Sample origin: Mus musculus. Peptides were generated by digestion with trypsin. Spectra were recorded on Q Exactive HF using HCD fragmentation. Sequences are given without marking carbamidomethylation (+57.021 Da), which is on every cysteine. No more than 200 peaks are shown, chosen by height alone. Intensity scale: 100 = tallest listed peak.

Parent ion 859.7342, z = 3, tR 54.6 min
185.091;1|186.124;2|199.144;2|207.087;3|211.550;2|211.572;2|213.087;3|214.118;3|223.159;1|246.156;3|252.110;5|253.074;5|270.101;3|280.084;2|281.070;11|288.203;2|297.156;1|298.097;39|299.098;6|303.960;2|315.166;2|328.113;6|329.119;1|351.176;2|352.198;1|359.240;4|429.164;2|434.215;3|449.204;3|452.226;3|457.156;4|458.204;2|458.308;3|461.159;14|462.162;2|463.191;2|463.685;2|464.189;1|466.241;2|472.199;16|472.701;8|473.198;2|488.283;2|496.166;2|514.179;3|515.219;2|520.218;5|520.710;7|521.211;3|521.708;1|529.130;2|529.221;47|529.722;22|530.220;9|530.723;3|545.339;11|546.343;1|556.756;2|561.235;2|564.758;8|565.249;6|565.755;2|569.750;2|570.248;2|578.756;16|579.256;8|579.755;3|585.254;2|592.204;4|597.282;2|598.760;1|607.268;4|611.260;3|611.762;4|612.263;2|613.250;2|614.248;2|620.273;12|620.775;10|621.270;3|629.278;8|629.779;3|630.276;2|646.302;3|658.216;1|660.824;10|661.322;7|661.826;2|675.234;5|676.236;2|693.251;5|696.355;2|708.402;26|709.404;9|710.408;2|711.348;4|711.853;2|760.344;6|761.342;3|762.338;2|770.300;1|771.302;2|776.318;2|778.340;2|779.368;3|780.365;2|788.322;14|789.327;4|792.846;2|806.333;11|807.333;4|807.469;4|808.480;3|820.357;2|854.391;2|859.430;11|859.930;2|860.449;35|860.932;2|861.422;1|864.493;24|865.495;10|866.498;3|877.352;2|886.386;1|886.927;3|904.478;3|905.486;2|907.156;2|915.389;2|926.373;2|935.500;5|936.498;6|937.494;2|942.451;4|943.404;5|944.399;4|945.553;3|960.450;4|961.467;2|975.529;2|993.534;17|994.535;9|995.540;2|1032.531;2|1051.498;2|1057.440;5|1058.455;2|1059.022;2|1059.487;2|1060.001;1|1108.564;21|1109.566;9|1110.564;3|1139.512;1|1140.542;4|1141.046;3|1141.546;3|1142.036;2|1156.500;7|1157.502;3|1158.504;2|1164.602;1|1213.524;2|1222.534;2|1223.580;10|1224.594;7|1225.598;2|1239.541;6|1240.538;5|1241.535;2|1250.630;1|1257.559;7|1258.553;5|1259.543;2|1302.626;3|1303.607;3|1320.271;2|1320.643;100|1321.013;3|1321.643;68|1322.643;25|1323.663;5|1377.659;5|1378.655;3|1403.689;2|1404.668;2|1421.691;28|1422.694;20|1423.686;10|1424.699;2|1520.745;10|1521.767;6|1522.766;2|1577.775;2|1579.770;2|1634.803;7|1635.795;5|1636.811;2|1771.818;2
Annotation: 1320.643 y12, 1321.643 y12 13C, 529.221 b8++, 298.097 b2, 1421.691 y13, 708.402 y6, 1322.643 y12 13C2, 864.493 y8, 529.722 b8++ 13C, 1108.564 y10, 1422.694 y13 13C, 993.534 y9, 578.756 b9++, 472.199 b7++, 461.159 b3, 788.322 b6-H2O, 620.273 b10-H2O++, 806.333 b6, 545.339 y5, 865.495 y8 13C, 660.824 y12++, 620.775 b10-H2O++ 13C, 1223.580 y11, 1520.745 y14, 1423.686 y13 13C2, 1109.566 y10 13C, 994.535 y9 13C, 709.404 y6 13C, 530.220 b8++ 13C2, 579.256 b9++ 13C, 472.701 b7++ 13C, 629.278 b10++, 1156.500 b9, 520.710 b8-NH3++, 1257.559 b10, 1224.594 y11 13C, 661.322 y12++ 13C, 1634.803 y15, 299.098 b2 13C, 1239.541 b10-H2O, 328.113 internal PDD, 693.251 b5, 1240.538 b10-H2O 13C, 252.110 internal HN, 520.218 b8-H2O++, 675.234 b5-H2O, 1258.553 b10 13C, 1057.440 b8, 1635.795 y15 13C, 592.204 b4, 807.333 b6 13C, 359.240 y3, 1140.542 y20++, 789.327 b6-H2O 13C, 457.156 internal PDDE, 807.469 y7, 711.348 y13++, 521.211 b8-NH3++ 13C, 1303.607 y12-NH3, 514.179 internal PDDEG, 270.101 a2, 1157.502 b9 13C, 449.204 internal EGVY, 1302.626 y12-H2O, 579.755 b9++ 13C2, 629.779 b10++ 13C, 246.156 y2, 1141.046 y20++ 13C, 452.226 internal HNVT, 213.087 internal PD, 214.118 internal NV, 458.308 y4, 866.498 y8 13C2, 530.723 b8++ 13C3, 1110.564 y10 13C2, 1141.546 y20++ 13C2, 1404.668 y13-NH3, 778.340 a6, 315.166 internal NVT, 1424.699 y13 13C3, 995.540 y9 13C2, 1241.535 b10-H2O 13C2, 186.124 internal NV-CO, 711.853 y13++ 13C, 1158.504 b9 13C2, 429.164 internal TPDD, 351.176 internal HNV, 462.162 b3 13C, 613.250 internal PDDEGV, 570.248 b9-NH3++, 877.352 b15-NH3++, 676.236 b5-H2O 13C, 710.408 y6 13C2, 1636.811 y15 13C2, 1403.689 y13-H2O, 569.750 b9-H2O++, 975.529 y9-H2O, 280.084 b2-H2O, 661.826 y12++ 13C2, 630.276 b10++ 13C2, 463.191 b7-H2O++, 1225.598 y11 13C2, 1059.022 y19++, 614.248 internal PDDEGV 13C, 466.241 internal TIHN, 297.156 internal NVT-H2O, 521.708 b8-NH3++ 13C2, 546.343 y5 13C, 185.091 internal PD-CO, 352.198 internal TIH, 329.119 internal PDD 13C
Putative peptide: CHYMTIHNVTPDDEGVYSVIAR
Assignment confidence: 99%
Elemental formula: C111H169N31O36S2; Calculated monoisotopic mass: 2576.1788 Da; Cleavages seen: 19 of 21; Measured neutral mass: 2576.181 Da; Order taken from the database: C1-H2, A21-R22